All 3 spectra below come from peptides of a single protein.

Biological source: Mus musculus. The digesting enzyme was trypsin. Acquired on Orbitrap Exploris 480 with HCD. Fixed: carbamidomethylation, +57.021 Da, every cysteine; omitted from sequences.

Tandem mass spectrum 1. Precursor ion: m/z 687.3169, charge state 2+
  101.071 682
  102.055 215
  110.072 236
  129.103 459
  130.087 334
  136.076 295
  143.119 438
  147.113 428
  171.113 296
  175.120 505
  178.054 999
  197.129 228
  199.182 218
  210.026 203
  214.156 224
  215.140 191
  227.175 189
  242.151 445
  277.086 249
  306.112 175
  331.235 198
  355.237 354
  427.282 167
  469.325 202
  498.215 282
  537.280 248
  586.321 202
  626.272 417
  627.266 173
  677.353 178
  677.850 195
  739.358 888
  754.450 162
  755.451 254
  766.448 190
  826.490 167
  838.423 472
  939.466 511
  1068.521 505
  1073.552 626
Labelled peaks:
101.07 imm. Q
102.06 imm. E
136.08 imm. Y
175.12 y1
306.11 b3
498.22 y3
626.27 y4
739.36 y5
838.42 y6
939.47 y7
1068.52 y8
Best hit: SAM[+15.9949]ETVLQYCR
Match probability: 0.99
Could also be: none close

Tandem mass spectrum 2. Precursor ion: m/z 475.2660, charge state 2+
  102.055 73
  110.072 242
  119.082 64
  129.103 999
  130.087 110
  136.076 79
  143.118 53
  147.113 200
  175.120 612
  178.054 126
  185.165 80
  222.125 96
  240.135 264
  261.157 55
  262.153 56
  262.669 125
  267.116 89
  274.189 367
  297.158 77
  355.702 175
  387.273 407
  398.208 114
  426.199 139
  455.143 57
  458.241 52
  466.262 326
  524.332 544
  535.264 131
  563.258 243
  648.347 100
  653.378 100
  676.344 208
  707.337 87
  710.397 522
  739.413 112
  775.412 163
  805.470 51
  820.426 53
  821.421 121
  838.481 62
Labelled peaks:
102.06 imm. E
110.07 imm. H
175.12 y1
222.13 b2-18
240.14 b2
262.67 y4(2+)
274.19 y2
297.16 b3
355.70 y6(2+)
387.27 y3
426.20 b4
466.26 p-18(2+)
524.33 y4
535.26 a5
563.26 b5
648.35 a6
653.38 y5
676.34 b6
710.40 y6
775.41 b7
Best hit: [-17.0265]-QKGEHLVR
Match probability: 0.99
Could also be: none close

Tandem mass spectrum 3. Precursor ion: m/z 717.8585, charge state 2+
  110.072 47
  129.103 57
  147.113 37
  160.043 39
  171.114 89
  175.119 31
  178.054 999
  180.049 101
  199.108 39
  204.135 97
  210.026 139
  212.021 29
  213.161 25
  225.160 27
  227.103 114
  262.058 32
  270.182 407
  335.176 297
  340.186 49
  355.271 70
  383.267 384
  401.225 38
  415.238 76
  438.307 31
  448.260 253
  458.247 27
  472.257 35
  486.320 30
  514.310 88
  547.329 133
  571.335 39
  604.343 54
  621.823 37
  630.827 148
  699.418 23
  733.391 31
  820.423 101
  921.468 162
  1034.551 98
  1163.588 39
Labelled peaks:
175.12 y1
604.34 y5
621.82 y11-18(2+)
630.83 y11(2+)
733.39 y6
820.42 y7
921.47 y8
1034.55 y9
1163.59 y10
Best hit: SSPELTSESLTQR
Match probability: 0.99
Could also be: none close

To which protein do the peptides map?
Supervillin (Svil, Q8K4L3).